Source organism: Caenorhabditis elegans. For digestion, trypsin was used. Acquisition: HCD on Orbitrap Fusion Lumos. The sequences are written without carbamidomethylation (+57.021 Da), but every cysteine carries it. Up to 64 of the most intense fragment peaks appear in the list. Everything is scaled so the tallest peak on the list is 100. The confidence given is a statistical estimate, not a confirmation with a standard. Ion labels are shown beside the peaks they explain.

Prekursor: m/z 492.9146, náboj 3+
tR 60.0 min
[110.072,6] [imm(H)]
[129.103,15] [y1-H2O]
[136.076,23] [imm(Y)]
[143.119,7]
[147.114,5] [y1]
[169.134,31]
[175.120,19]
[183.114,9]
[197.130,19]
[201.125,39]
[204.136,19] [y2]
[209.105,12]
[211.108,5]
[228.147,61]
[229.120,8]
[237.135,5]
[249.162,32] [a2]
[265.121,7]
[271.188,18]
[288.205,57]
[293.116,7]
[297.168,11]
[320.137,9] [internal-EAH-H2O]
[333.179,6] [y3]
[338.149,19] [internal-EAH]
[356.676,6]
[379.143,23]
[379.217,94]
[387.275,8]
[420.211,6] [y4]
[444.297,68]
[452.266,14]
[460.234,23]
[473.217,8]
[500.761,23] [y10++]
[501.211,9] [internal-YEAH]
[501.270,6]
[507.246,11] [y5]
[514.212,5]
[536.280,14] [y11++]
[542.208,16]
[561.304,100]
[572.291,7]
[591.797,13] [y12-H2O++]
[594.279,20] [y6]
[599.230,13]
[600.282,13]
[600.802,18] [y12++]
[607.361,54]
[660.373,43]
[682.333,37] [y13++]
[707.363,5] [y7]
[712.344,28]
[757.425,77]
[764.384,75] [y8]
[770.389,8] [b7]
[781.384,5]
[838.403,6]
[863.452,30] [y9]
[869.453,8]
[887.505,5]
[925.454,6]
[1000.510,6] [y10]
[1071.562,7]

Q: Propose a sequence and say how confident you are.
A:
1) IYEAHVGISSSEGK	99%